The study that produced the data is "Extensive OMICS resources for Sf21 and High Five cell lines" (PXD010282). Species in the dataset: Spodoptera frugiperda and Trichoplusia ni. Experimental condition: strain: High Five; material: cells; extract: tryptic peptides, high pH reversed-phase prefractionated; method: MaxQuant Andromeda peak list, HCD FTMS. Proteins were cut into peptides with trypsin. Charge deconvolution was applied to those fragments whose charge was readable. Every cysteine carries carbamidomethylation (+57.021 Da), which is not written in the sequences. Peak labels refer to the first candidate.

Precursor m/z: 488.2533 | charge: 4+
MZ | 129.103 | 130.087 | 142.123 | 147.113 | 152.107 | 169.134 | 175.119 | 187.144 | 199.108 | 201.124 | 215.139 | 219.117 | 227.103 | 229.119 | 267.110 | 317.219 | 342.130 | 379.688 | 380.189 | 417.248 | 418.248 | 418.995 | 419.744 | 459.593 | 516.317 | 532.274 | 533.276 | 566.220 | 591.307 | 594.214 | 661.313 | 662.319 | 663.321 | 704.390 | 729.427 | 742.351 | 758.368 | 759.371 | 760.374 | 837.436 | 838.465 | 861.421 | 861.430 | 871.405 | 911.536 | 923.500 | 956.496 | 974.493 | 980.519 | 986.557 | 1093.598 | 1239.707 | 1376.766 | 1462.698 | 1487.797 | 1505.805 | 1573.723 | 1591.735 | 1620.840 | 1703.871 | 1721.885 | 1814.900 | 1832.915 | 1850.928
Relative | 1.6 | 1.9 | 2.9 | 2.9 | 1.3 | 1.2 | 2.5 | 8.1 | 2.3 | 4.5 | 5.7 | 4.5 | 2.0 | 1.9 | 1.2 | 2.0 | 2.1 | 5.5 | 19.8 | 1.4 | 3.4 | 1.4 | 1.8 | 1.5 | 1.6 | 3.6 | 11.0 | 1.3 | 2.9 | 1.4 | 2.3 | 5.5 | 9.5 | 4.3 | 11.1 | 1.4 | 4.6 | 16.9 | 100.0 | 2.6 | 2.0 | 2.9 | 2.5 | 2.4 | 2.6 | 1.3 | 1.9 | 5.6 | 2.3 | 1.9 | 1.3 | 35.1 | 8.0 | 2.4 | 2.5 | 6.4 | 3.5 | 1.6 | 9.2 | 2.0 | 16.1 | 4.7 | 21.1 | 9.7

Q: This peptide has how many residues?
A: 17 residues.

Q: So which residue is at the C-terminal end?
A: Lysine, K.

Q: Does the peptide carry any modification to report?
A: Nope.

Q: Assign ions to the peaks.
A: 147.113 = y1+ +K, 317.219 = y3+ +GL, 986.557 = y9+, 1239.707 = y11+ +PR, 1376.766 = y12+ +H, 459.593 = y12+++, 1505.805 = y13+ +E, 1620.840 = y14+ +D, 1721.885 = y15+ +T, 1850.928 = y16+ +E, 229.119 = b2+ +VE, 129.103 = y1-H2O+, 130.087 = y1-NH3+, 1487.797 = y13-H2O+, 1703.871 = y15-H2O+, 1832.915 = y16-H2O+, 201.124 = a2+

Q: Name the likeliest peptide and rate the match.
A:
#1 VETDEHPRPQTTIEGLK (99%)

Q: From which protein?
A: 3-ketoacyl-CoA thiolase, mitochondrial (LOC113502224, A0A7E5WFP5, Trichoplusia ni), residues 219 to 235.

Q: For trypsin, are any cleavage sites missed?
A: None were missed.

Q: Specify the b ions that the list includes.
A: b2.